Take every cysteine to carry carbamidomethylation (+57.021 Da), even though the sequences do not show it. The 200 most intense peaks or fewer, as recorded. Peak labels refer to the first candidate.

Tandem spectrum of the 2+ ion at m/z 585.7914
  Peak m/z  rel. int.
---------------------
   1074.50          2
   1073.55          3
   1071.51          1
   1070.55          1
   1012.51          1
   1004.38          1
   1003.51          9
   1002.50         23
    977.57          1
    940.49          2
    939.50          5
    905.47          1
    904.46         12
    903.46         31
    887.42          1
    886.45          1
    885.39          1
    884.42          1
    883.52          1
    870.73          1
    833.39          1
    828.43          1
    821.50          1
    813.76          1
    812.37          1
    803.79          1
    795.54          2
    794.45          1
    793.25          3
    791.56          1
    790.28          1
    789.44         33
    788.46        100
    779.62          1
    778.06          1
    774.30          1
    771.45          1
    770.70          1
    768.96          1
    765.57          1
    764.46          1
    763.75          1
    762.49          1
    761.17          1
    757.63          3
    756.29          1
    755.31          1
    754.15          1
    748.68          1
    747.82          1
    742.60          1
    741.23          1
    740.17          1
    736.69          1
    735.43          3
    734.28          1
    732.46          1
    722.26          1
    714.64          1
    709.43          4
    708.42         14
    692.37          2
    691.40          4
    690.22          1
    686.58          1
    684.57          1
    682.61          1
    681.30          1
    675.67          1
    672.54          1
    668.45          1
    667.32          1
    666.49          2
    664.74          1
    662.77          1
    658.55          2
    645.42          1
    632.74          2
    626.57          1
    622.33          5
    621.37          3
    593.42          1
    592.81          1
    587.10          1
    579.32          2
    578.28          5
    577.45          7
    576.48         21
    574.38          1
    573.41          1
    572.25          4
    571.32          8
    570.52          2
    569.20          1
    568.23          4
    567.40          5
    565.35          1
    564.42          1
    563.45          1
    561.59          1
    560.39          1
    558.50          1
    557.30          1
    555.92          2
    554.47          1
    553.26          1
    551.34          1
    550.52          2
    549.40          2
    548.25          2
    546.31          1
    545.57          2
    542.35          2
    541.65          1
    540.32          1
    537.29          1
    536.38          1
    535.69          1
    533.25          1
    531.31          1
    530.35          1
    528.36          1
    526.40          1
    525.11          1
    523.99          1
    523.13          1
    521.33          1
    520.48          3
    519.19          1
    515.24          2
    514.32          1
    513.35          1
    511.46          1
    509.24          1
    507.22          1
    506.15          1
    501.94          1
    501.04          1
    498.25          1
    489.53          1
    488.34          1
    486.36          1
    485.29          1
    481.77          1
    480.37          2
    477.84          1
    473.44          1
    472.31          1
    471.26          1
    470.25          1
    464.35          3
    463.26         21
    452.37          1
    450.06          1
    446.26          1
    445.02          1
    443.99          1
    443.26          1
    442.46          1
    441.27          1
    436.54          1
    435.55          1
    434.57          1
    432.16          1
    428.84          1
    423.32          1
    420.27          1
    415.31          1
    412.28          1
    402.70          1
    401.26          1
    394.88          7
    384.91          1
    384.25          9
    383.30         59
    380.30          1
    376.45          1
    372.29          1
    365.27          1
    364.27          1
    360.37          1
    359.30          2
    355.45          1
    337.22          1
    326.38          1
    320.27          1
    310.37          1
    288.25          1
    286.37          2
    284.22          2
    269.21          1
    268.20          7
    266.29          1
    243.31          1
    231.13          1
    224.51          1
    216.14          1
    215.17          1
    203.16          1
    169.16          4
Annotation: 463.26: y4+, 691.40: y6+, 788.46: y7+, 394.88: y7++, 903.46: y8+, 1002.50: y9+, 1073.55: y10+, 169.16: b2+, 268.20: b3+, 383.30: b4+, 708.42: b7+, 359.30: y3-NH3+, 384.25: b4+ M+1, 464.35: y4+ M+1, 692.37: y6+ M+1, 709.43: b7+ M+1, 789.44: y7+ M+1, 904.46: y8+ M+1, 1003.51: y9+ M+1, 1074.50: y10+ M+1
Hits:
1. PAVDPLDSNSR, very high
Formula: C48H79N15O19; Calculated mass: 1169.5677 Da; Precursor mass error: +0.5 ppm; Explained intensity: 61%; Backbone bonds with an ion: 6 of 10; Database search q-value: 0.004; Measured neutral mass: 1169.568 Da; Residues whose order the peaks leave open: L6-D7, S8-R11

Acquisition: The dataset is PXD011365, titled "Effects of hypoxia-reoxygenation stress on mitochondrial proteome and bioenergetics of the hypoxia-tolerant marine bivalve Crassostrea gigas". The biological source of the sample is Magallana gigas. Protease: trypsin. Fragmentation was done with CID. Fragment masses are of low resolution, good to about 0.5 m/z.